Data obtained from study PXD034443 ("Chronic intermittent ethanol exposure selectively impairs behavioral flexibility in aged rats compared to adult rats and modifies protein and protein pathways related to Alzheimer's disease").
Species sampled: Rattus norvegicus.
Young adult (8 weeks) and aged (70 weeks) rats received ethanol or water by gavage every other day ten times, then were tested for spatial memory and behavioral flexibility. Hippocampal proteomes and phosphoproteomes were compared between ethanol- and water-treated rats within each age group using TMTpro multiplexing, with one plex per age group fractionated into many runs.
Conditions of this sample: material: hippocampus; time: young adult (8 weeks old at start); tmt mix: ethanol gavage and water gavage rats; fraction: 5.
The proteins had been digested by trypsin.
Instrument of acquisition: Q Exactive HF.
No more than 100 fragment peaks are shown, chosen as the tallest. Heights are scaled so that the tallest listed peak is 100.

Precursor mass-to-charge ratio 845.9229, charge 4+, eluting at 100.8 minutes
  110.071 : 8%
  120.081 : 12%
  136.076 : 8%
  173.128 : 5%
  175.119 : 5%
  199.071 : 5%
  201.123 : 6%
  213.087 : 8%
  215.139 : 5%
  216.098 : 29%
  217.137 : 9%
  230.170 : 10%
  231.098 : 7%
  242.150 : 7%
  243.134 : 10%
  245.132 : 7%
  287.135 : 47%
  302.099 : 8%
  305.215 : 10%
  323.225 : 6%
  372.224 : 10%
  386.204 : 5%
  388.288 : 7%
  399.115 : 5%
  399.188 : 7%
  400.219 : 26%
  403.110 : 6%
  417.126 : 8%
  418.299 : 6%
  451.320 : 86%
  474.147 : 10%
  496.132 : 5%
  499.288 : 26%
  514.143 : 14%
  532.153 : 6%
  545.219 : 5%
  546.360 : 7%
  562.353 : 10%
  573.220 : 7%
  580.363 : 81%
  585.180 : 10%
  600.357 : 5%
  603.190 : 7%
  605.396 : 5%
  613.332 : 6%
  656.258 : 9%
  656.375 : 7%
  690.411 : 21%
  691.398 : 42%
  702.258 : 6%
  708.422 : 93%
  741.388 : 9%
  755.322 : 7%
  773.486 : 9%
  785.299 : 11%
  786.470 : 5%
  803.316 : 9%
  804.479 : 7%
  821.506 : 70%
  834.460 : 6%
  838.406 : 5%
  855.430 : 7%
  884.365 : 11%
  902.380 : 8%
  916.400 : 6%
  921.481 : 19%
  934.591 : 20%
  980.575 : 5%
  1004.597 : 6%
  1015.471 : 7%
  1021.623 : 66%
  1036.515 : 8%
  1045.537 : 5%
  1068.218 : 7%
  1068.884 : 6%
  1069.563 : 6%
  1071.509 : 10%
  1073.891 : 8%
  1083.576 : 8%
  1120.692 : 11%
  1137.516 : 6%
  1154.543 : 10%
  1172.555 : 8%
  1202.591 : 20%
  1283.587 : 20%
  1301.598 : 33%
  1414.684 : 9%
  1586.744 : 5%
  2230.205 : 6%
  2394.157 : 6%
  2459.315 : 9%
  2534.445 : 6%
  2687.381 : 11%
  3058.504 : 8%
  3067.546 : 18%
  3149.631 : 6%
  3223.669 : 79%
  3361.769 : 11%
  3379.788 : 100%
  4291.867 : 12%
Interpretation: SQAIVNQNSETELMLEGDDDAVSLLQEK(tmtpro) [very strong, 99%]
Modified residues: a TMTpro tag on K28 | Error: -0.0 ppm | Bonds covered: 18 of 27 | Species: Rattus norvegicus | Observed mass: 3379.662 Da | Order not fixed by the main ion series: S1-Q2, S9-E10, M14-A21
Fragment matches: 173.128 = internal SL-CO, 199.071 = b2-NH3, 201.123 = internal SL, 213.087 = internal ET-H2O, 215.139 = internal EL-CO, 216.098 = b2, 217.137 = internal LM-CO, 231.098 = internal ET, 242.150 = internal LQ, 243.134 = internal EL, 245.132 = internal LM, 287.135 = b3, 302.099 = internal EGD, 305.215 = cleaved tag, 372.224 = a4, 400.219 = b4, 403.110 = internal GDDD, 417.126 = internal EGDD, 451.320 = y1, 499.288 = b5, 562.353 = y2-H2O, 580.363 = y2, 613.332 = b6, 690.411 = y3-H2O, 691.398 = y3-NH3, 708.422 = y3, 741.388 = b7, 804.479 = y4-NH3, 821.506 = y4, 838.406 = b8-NH3, 855.430 = b8, 934.591 = y5, 1004.597 = y6-NH3, 1021.623 = y6, 1071.509 = b10, 1120.692 = y7, 1154.543 = b11-H2O, 1172.555 = b11, 1283.587 = b12-H2O, 1301.598 = b12, 1414.684 = b13